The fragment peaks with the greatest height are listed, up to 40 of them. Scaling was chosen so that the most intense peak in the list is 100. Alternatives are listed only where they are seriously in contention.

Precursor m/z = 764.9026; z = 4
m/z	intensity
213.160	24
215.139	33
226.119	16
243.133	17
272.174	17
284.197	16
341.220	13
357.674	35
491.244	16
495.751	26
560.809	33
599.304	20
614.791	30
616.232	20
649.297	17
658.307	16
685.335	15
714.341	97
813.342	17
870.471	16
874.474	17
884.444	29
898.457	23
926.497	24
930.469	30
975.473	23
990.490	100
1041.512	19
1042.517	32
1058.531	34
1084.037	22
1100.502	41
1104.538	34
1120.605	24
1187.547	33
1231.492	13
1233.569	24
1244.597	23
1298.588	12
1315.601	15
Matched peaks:
y_2: 272.174
y_6: 714.341
y_6^2+: 357.674
y_8: 884.444
b_2: 215.139
Putative peptide: LTLNLKEDEIEAHVPKENVGLPEESPR 60%
Precursor neutral mass: 3055.581 Da

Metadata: Source species: Mus musculus. Sample conditions: material: nuclear extract; extract: GFP-trap immunoprecipitate. The peptides come from proteins digested with trypsin. Mass spectrometer: Q Exactive HF-X. Fragmentation method: HCD.